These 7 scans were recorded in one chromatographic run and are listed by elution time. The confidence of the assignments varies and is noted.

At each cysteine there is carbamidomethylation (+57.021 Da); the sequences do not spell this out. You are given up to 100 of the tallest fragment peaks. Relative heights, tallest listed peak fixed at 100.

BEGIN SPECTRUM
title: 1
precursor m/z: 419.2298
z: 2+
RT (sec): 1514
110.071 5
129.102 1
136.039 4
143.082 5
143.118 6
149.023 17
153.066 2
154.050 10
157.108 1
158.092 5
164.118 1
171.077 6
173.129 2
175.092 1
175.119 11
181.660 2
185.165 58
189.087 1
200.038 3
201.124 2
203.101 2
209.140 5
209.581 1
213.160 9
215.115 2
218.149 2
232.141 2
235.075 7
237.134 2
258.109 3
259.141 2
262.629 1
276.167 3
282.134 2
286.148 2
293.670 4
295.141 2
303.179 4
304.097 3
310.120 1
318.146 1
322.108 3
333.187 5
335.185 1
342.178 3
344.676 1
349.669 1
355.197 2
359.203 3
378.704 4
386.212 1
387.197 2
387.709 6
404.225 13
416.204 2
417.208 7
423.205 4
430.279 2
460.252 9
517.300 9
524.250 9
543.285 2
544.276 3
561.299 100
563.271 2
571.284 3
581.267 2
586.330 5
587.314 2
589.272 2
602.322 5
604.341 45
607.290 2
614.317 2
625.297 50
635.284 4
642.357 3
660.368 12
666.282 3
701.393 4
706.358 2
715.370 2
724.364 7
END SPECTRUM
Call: LVTTM[+15.9949]TR
Confidence in the match: 99%
Runners-up: none
Identified fragments:
157.108 y(1)-H2O
158.092 y(1)-NH3
175.119 y(1)
185.165 a(2)
213.160 b(2)
259.141 y(2)-NH3
262.629 y(4)^2
276.167 y(2)
359.203 y(3)-CH4SO
423.205 y(3)
460.252 y(4)-CH4SO
524.250 y(4)
544.276 b(5)-H2O
561.299 y(5)-CH4SO
607.290 y(5)-H2O
625.297 y(5)
660.368 y(6)-CH4SO
706.358 y(6)-H2O
724.364 y(6)

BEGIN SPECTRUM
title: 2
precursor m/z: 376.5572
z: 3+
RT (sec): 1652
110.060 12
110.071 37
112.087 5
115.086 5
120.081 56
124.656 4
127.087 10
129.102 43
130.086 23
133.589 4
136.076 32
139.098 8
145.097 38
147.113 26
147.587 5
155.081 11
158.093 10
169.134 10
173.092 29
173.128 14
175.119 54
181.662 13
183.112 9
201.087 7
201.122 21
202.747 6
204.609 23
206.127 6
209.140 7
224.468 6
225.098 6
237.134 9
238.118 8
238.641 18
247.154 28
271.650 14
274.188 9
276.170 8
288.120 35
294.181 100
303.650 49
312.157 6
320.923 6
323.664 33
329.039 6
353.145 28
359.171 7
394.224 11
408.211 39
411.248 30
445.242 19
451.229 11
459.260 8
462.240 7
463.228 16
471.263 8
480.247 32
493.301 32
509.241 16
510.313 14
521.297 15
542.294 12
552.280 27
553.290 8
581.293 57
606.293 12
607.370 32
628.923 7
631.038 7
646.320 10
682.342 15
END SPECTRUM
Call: RHNIPVHVR
Confidence in the match: 99%
Runners-up: none
Identified fragments:
110.071 H immonium
112.087 R-NH3 immonium
147.587 b(2)^2
158.093 y(1)-NH3
175.119 y(1)
204.609 b(3)^2
206.127 y(3)^2
274.188 y(2)
394.224 y(3)-NH3
408.211 b(3)
411.248 y(3)
493.301 a(4)
510.313 y(4)
521.297 b(4)
607.370 y(5)

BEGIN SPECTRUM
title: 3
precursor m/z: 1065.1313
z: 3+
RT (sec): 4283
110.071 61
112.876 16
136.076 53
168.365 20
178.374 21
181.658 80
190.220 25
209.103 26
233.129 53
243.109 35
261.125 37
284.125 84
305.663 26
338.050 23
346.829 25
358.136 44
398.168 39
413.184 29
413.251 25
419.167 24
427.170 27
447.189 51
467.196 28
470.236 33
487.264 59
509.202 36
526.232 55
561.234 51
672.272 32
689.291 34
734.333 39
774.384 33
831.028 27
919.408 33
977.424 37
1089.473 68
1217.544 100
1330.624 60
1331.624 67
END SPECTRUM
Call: YPADNQIDVGANDMSAHIQSM[+15.9949]ANSCPNTR
Confidence in the match: 65%
Runners-up: YPADNQIDVGANDM[+15.9949]SAHIQSMANSCPNTR - 25%
The fragments leave the site open.
Identified fragments under the best match:
110.071 H immonium
136.076 Y immonium
233.129 a(2)
243.109 internal-GAN
261.125 b(2)
284.125 internal-PAD
358.136 internal-DNQ
398.168 internal-PADN
447.189 b(4)
470.236 y(4)-NH3
487.264 y(4)
561.234 b(5)
672.272 b(6)-NH3
689.291 b(6)
734.333 y(6)
919.408 y(8)
1089.473 y(20)^2
1217.544 y(11)-CH4SO
1330.624 y(12)-CH4SO
1331.624 y(12)-CH4SO+i

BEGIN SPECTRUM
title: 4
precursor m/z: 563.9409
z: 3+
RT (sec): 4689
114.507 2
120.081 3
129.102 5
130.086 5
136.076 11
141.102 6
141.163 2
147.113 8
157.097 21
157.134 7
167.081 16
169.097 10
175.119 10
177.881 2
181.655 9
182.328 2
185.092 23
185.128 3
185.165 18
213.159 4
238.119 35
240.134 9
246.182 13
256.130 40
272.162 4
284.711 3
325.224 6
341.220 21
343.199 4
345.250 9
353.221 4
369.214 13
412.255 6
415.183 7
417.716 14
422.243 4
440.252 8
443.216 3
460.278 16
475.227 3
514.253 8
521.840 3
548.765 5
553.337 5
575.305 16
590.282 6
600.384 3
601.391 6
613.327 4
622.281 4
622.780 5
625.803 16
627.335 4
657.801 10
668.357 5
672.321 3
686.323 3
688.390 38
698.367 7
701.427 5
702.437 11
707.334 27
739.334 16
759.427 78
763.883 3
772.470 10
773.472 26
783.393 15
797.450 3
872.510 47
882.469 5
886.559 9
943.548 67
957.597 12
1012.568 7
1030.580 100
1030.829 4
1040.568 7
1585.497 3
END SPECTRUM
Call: VLYAM[+15.9949]FDSGFRPDR
Confidence in the match: 90%
Runners-up: none
Identified fragments:
120.081 F immonium
136.076 Y immonium
175.119 y(1)
185.165 a(2)
213.159 b(2)
417.716 y(7)^2
475.227 y(8)^2
548.765 y(9)^2
590.282 y(10)-CH4SO^2
622.281 y(10)^2
622.780 y(10)^2+i
625.803 y(11)-CH4SO^2
657.801 y(11)^2
707.334 y(12)-CH4SO^2
739.334 y(12)^2
Looks chimeric with: APAIATGLALAR [z=2] - b(2) 169.097, b(3) 240.134, b(4) 353.221, y(6) 600.384, y(8) 772.470

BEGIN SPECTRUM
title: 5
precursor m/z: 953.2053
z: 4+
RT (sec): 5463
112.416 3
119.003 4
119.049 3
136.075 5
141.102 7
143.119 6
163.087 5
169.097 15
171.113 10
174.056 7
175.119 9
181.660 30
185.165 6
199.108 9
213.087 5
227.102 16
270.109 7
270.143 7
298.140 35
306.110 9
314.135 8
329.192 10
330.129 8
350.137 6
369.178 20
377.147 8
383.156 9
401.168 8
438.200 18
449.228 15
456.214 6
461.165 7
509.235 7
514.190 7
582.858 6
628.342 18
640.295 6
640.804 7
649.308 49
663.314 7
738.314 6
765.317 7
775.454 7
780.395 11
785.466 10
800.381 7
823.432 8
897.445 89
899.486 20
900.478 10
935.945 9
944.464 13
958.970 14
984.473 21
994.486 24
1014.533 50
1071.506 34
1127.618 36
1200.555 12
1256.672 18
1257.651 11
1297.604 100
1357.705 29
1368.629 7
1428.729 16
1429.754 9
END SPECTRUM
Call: VAVSSFGMSGTNVHAIVEEAPAEASAPESSPGDAEVGPR
Confidence in the match: 90%
Runners-up: none
Identified fragments:
143.119 a(2)
171.113 b(2)
175.119 y(1)
270.109 internal-PGD
298.140 internal-EAP
314.135 internal-PES
329.192 y(3)
330.129 internal-EEA
369.178 internal-EAPA
377.147 internal-MSGT
401.168 internal-PESS
449.228 y(9)^2
628.342 y(6)
640.295 y(13)-H2O^2
649.308 y(13)^2
800.381 y(8)
897.445 y(9)
984.473 y(10)
1071.506 y(11)
1200.555 y(12)
1297.604 y(13)
1368.629 y(14)

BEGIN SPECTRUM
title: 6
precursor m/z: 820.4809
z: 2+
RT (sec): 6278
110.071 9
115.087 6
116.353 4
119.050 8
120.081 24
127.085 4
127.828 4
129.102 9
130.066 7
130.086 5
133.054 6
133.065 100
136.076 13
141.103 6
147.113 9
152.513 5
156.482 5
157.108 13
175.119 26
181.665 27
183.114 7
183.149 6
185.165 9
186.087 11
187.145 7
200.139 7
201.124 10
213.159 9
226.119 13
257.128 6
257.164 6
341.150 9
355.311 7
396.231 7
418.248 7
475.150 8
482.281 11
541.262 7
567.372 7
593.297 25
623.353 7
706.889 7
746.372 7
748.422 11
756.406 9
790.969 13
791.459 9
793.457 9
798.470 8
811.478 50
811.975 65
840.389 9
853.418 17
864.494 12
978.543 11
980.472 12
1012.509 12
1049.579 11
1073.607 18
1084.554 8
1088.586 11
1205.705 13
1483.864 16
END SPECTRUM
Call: RPTLVPVEAIEFLR
Confidence in the match: 90%
Runners-up: none
Identified fragments:
120.081 F immonium
157.108 y(1)-H2O
175.119 y(1)
418.248 y(3)-NH3
482.281 b(9)^2
567.372 b(5)
748.422 y(6)
811.478 parent-H2O^2
811.975 parent-NH3^2
1073.607 y(9)
1205.705 b(11)
1483.864 y(13)
Looks chimeric with: TTVALHAVANAQAAGGVAAFIDAEHALDPDYAK [z=4] - y(1) 147.113, y(5) 593.297, b(6) 623.353, b(8) 793.457, b(9) 864.494, b(10) 978.543, b(11) 1049.579

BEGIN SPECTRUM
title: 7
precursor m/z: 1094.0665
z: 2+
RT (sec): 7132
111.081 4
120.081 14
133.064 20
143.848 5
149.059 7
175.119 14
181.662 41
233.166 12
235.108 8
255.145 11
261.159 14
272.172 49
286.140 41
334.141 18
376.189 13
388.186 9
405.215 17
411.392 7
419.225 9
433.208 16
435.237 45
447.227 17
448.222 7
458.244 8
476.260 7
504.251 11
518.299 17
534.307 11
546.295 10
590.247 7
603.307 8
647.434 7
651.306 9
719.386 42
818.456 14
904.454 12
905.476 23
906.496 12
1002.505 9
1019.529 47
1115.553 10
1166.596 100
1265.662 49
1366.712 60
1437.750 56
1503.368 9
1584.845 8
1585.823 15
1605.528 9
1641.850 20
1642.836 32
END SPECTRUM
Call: VADFLGFATVFNSVGQVYPR
Confidence in the match: 99%
Runners-up: none
Identified fragments:
120.081 F immonium
175.119 y(1)
233.166 internal-FL-CO
255.145 y(2)-NH3
261.159 internal-FL
272.172 y(2)
286.140 b(3)
334.141 internal-ADF
376.189 internal-DFL
405.215 a(4)
433.208 b(4)
435.237 y(3)
447.227 internal-ADFL
448.222 internal-VFNS
518.299 a(5)
534.307 y(4)
546.295 b(5)
603.307 b(6)
719.386 y(6)
818.456 y(7)
904.454 b(9)-H2O
905.476 y(8)
1002.505 y(9)-NH3
1019.529 y(9)
1166.596 y(10)
1265.662 y(11)
1366.712 y(12)
1437.750 y(13)
1641.850 y(15)

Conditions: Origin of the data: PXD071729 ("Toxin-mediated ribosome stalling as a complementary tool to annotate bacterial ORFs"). This sample is of Mycobacterium tuberculosis H37Rv origin. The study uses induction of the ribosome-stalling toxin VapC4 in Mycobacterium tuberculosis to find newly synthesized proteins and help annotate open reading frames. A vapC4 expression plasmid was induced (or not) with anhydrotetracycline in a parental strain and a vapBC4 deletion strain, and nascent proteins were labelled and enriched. The digest was prepared with trypsin. Acquisition instrument: Orbitrap Eclipse.